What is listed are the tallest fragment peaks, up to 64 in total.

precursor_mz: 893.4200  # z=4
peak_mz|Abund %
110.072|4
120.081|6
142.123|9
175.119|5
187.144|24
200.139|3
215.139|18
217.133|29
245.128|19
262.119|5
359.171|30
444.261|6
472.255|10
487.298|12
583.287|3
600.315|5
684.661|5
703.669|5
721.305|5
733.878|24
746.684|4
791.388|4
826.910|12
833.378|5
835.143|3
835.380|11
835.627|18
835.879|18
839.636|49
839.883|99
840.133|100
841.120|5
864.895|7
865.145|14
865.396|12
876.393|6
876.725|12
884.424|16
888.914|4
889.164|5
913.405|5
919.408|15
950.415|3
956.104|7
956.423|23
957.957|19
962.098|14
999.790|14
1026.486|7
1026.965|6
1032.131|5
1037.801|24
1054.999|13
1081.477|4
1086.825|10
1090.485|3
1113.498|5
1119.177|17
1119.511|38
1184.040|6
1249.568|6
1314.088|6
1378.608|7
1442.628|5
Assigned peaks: y1 (175.119), y4 (487.298), y12^2+ (733.878), y13^2+ (791.388), y14^2+ (826.910), y15^2+ (884.424), y16^2+ (957.957), y17^2+ (1026.486), y17^3+ (684.661), y18^2+ (1054.999), y18^3+ (703.669), y19^2+ (1119.511), y19^3+ (746.684), y20^2+ (1184.040), y21^2+ (1249.568), y21^3+ (833.378), y22^2+ (1314.088), y22^3+ (876.393), y23^2+ (1378.608), y23^3+ (919.408), y24^2+ (1442.628), y24^3+ (962.098), y25^3+ (999.790), y26^3+ (1037.801), y27^3+ (1086.825), y28^3+ (1119.177), y28^4+ (839.636), y29^4+ (864.895), b2 (215.139), b16-H2O^2+ (950.415), a2 (187.144), precursor-NH3^4+ (888.914), int. PF-CO (217.133), int. PF (245.128), int. FN (262.119), int. PFN (359.171), int. PFNL (472.255), int. PFNLQ (600.315), imm. H (110.072), imm. F (120.081), y28^4+ 13C (839.883), y28^4+ 13C2 (840.133), y29^4+ 13C (865.145), y29^4+ 13C2 (865.396), y22^3+ 13C (876.725), precursor-NH3^4+ 13C (889.164)
Match: ITPFNLQEEMEEGHFDADGNYFLNRDAQIR as its M+1 isotope
Match confidence: highly likely, 90%
Modifications: none
Molecular formula: C156H229N43O52S
Bonds covered: 20 of 29
Protein's organism: Homo sapiens
Observed mass: 3569.651 Da (M+1 peak)
Order not fixed by the main ion series: G19-D26, A27-I29

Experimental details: The sample was sourced from Homo sapiens. Proteolysis: trypsin. Method used for fragmentation: HCD.